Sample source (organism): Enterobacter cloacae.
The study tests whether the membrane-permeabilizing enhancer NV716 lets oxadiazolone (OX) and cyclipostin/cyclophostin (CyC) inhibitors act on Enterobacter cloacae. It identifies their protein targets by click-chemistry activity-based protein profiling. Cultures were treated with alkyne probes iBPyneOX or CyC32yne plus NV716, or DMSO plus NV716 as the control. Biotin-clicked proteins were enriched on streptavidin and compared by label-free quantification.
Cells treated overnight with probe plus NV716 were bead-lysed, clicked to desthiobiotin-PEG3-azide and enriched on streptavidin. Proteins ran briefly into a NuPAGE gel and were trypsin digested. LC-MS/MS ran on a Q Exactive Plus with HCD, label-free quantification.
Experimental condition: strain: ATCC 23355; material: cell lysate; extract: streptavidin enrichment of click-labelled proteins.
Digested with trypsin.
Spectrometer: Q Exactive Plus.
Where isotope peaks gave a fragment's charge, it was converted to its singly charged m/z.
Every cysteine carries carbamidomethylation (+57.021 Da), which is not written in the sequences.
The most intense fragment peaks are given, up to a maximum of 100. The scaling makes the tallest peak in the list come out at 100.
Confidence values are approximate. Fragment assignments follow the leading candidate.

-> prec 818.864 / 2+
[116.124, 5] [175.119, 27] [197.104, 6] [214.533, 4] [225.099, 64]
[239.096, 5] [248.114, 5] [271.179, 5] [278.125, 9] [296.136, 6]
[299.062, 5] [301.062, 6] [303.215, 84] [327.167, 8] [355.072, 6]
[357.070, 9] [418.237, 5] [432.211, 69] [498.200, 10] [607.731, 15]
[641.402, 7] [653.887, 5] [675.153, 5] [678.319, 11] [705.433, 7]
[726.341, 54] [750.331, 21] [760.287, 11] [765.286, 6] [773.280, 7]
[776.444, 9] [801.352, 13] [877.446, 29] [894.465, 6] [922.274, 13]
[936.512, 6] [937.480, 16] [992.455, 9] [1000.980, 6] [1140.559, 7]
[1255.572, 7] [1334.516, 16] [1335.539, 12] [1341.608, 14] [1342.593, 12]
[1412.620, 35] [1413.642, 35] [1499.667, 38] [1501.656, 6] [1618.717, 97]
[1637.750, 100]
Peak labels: y2+ 303.22 | b2+ 225.10 | y13+ 1499.67 | y12+ 1412.62 | y7+ 877.45 | y1+ 175.12 | y13++ 750.33 | b12+ 1334.52 | y11+ 1341.61 | b7+ 760.29 | b5+ 498.20 | y8+ 992.46 | b3-H2O+ 278.13 | a2+ 197.10 | b3+ 296.14 | y3+ 418.24
Interpretation: HSASDFDTQTEDKR - high
Modified residues: none
Theoretical neutral mass: 1635.7125 Da
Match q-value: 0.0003
Order taken from the database: S4-D5, T8-E11